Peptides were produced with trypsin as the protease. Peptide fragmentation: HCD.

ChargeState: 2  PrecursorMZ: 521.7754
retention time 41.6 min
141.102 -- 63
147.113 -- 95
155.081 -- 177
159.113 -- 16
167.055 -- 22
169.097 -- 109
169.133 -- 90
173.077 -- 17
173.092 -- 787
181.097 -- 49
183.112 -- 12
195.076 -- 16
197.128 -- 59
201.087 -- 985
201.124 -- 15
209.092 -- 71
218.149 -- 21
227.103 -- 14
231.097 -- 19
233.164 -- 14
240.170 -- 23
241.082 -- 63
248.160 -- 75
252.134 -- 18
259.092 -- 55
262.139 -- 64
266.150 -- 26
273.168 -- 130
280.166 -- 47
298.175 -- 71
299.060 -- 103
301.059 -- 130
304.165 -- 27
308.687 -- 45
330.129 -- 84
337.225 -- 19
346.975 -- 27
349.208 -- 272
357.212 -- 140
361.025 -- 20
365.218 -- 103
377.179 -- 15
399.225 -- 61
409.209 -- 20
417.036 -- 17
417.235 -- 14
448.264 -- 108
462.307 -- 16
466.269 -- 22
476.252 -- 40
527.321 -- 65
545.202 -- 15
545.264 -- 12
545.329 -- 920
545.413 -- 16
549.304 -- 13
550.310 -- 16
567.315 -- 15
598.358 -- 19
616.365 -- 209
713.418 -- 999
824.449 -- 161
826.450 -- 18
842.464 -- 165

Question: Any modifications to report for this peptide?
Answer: No, nothing to report.

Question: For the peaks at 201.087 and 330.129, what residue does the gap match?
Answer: A difference of 129.042 is observed; it matches glutamate (E), residue mass 129.043.

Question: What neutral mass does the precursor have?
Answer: (m/z − 1.00728) × 2 = 1041.536 Da.

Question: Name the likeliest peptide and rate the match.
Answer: AEEPAPVTTK
Assignment confidence: high, 99%
Alternatives: none found

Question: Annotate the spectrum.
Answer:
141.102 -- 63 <int. PA-CO>
147.113 -- 95 <y1>
155.081 -- 177 <unknown>
159.113 -- 16 <unknown>
167.055 -- 22 <unknown>
169.097 -- 109 <int. PA>
169.133 -- 90 <int. PV-CO>
173.077 -- 17 <unknown>
173.092 -- 787 <a2>
181.097 -- 49 <unknown>
183.112 -- 12 <int. VT-H2O>
195.076 -- 16 <unknown>
197.128 -- 59 <int. PV>
201.087 -- 985 <b2>
201.124 -- 15 <int. VT>
209.092 -- 71 <int. EP-H2O>
218.149 -- 21 <unknown>
227.103 -- 14 <int. EP>
231.097 -- 19 <int. EE-CO>
233.164 -- 14 <unknown>
240.170 -- 23 <unknown>
241.082 -- 63 <int. EE-H2O>
248.160 -- 75 <y2>
252.134 -- 18 <unknown>
259.092 -- 55 <int. EE>
262.139 -- 64 <unknown>
266.150 -- 26 <int. PAP>
273.168 -- 130 <y5²⁺>
280.166 -- 47 <int. PVT-H2O>
298.175 -- 71 <int. PVT>
299.060 -- 103 <unknown>
301.059 -- 130 <unknown>
304.165 -- 27 <unknown>
308.687 -- 45 <y6²⁺>
330.129 -- 84 <b3>
337.225 -- 19 <unknown>
346.975 -- 27 <unknown>
349.208 -- 272 <y3>
357.212 -- 140 <y7²⁺>
361.025 -- 20 <unknown>
365.218 -- 103 <int. PAPV>
377.179 -- 15 <unknown>
399.225 -- 61 <int. PVTT>
409.209 -- 20 <unknown>
417.036 -- 17 <unknown>
417.235 -- 14 <unknown>
448.264 -- 108 <unknown>
462.307 -- 16 <unknown>
466.269 -- 22 <int. PAPVT>
476.252 -- 40 <unknown>
527.321 -- 65 <y5-H2O>
545.202 -- 15 <unknown>
545.264 -- 12 <unknown>
545.329 -- 920 <y5>
545.413 -- 16 <unknown>
549.304 -- 13 <unknown>
550.310 -- 16 <unknown>
567.315 -- 15 <int. PAPVTT>
598.358 -- 19 <y6-H2O>
616.365 -- 209 <y6>
713.418 -- 999 <y7>
824.449 -- 161 <y8-H2O>
826.450 -- 18 <unknown>
842.464 -- 165 <y8>

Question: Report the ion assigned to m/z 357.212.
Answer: The identity of the m/z 357.212 peak is y7²⁺: the last 7 residues (PAPVTTK), charge 2+.

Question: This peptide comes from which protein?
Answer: Large-conductance mechanosensitive channel (mscL, Q6MRC6, Bdellovibrio bacteriovorus), residues 110 to 119.

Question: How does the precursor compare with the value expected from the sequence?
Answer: Using the theoretical m/z of 521.7744, one obtains an error of +1.9 ppm.